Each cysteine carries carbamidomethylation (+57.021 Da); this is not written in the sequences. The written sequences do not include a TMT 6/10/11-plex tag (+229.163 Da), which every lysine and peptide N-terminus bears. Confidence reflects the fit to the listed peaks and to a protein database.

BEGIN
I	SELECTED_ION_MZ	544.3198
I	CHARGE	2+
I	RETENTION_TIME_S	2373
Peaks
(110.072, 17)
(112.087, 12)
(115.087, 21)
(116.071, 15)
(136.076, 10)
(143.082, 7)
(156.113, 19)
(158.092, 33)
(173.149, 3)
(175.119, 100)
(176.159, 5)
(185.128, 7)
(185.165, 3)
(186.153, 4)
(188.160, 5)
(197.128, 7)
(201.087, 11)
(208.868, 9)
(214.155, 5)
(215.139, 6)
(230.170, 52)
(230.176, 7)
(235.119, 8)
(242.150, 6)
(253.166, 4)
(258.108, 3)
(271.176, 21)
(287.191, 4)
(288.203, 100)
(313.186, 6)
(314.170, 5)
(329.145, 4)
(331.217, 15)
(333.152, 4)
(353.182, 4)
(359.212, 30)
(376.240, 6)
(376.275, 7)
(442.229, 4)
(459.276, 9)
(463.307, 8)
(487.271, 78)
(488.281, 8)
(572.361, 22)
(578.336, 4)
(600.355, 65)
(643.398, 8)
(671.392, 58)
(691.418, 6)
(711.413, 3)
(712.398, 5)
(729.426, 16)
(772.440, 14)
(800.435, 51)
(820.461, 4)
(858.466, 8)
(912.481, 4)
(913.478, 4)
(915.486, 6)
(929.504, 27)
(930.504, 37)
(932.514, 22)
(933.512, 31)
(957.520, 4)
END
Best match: EQLAELR, 98%
Molecular formula: C44[13C]4H83N12[15N]O15; Theoretical neutral mass: 1086.6236 Da; Precursor mass error: +1.3 ppm; Explained intensity: 68%; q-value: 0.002; Protein: Protein GOLM2 (GOLM2, Q6P4E1); Position in protein: 128-134; Species: Homo sapiens; Measured neutral mass: 1086.625 Da; Residues whose order the peaks leave open: none
Identified fragments: y1 = 175.119, y2 = 288.203, y4 = 488.281, y6 = 729.426, b1 = 359.212, b2 = 487.271, b3 = 600.355, b4 = 671.392, b5 = 800.435, y1-NH3 = 158.092, y2-NH3 = 271.176, y6-H2O = 711.413, y6-NH3 = 712.398, a1 = 331.217, a2 = 459.276, a3 = 572.361, a4 = 643.398, a5 = 772.440, int. LA = 185.128, int. AE = 201.087, int. QL-CO = 214.155, int. QL = 242.150, int. QLA = 313.186, int. LAE = 314.170, int. QLAE = 442.229, imm. R-NH3 = 112.087, whole tag = 230.170

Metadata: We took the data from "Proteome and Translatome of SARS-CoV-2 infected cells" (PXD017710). Material from Homo sapiens was analysed. Experimental condition: run type: fraction series; material: cells; fraction: 2. Cleaved with trypsin. For these measurements the instrument was Q Exactive HF and fragmentation was done by HCD.